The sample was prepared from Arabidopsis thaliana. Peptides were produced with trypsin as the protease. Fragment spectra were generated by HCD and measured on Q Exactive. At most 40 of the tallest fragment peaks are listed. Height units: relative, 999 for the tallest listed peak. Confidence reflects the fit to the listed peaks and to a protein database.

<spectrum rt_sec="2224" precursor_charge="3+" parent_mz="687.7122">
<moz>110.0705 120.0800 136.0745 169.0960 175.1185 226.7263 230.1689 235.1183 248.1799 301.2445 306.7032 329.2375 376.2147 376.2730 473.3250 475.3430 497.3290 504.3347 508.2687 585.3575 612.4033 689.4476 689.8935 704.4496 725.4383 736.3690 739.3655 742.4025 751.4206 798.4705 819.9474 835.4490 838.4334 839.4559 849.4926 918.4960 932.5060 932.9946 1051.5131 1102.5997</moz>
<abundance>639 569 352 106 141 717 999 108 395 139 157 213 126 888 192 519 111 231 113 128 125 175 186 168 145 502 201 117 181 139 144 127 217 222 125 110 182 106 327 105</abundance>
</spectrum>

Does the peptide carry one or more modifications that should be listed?
Yes, the peptide is modified: a TMT 6/10/11-plex tag on the N-terminus and a TMT 6/10/11-plex tag on K14.

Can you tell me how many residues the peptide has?
The peptide is 14 residues long.

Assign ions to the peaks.
| m/z | ion |
|---|---|
| 110.0705 | H immonium |
| 136.0745 | Y immonium |
| 230.1689 | cleaved tag |
| 306.7032 | y3++ |
| 376.2730 | y1 |
| 475.3430 | y2 |
| 508.2687 | b2 |
| 612.4033 | y3 |
| 736.3690 | b4 |
| 798.4705 | y5 |
| 835.4490 | b5 |
| 918.4960 | b6-H2O |
| 1051.5131 | b7 |

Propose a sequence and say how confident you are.
(+229.16)-DYIDVTDLVDAHVK(+229.16) [99%]

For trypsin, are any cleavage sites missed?
None present.

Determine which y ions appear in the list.
y1, y2, y3 and y5.

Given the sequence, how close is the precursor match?
From the calculated m/z, 687.7138, an error of -2.3 ppm follows.

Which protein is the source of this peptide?
Putative UDP-arabinose 4-epimerase 2 (At2g34850, O64749), residues 304 to 317 (shared; other genes: 12).